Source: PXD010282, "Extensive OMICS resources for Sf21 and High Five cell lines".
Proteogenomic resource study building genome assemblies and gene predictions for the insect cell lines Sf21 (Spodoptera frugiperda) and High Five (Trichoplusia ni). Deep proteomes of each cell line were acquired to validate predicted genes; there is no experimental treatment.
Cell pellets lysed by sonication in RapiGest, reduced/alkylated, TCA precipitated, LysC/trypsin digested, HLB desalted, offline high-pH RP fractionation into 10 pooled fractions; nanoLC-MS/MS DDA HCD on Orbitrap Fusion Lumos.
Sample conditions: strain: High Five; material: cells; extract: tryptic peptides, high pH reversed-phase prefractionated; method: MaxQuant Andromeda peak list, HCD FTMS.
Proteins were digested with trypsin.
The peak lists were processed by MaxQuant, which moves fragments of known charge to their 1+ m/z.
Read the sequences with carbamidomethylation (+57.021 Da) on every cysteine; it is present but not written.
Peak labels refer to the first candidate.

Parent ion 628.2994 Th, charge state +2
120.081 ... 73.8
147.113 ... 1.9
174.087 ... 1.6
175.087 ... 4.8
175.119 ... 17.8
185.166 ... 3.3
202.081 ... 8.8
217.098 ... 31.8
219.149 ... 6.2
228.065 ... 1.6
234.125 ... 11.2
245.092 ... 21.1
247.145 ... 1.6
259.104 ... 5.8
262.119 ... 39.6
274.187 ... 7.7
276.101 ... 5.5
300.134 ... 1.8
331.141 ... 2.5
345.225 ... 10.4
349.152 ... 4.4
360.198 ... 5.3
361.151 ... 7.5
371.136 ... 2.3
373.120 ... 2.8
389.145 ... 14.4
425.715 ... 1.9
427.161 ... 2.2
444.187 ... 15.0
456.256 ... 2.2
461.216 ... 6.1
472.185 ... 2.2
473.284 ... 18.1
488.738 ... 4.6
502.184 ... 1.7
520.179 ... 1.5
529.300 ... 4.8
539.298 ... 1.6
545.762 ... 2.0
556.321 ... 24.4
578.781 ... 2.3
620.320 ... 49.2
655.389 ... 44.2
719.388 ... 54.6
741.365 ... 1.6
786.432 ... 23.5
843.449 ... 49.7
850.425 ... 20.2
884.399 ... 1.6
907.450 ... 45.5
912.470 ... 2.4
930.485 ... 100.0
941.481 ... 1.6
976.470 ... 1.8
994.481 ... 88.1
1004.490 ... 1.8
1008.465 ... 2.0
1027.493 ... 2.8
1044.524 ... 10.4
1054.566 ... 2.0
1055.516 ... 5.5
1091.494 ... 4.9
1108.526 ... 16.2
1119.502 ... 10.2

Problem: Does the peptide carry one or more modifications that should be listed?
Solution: Yes, it is modified: oxidation on M7.

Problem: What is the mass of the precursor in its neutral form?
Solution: Take the m/z, subtract 1.00728, multiply what remains by 2, and you get 1254.584 Da.

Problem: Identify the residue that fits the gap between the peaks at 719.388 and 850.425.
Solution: The match is methionine (M): gap 131.037, residue mass 131.040.

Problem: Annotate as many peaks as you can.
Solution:
ion	m/z
immonium F	120.081
int NS-CO	174.087
y1	175.119
int NS	202.081
a2	234.125
b2-NH3	245.092
int NSG	259.104
b2	262.119
y2	274.187
int M(+15.99)Q	276.101
b3-H2O	331.141
y3	345.225
b3	349.152
y6(2+)	360.198
b4-NH3	389.145
y7(2+)	425.715
y4-NH3	456.256
y4	473.284
y9-H2O(2+)	488.738
y10-H2O(2+)	545.762
y5-CH4SO	556.321
y5	620.320
y6-CH4SO	655.389
y6	719.388
y7-CH4SO	786.432
y8-CH4SO	843.449
y7	850.425
y8	907.450
y9-CH4SO	930.485
y9-H2O	976.470
y9	994.481
y10-CH4SO	1044.524
y10-NH3	1091.494
y10	1108.526

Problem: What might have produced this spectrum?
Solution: FNSGMVM(+15.99)QAVR (secure, 99%)

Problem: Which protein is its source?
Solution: Probable glutamine--tRNA ligase (LOC113508384, A0A7E5X451, Trichoplusia ni), residues 144 to 154.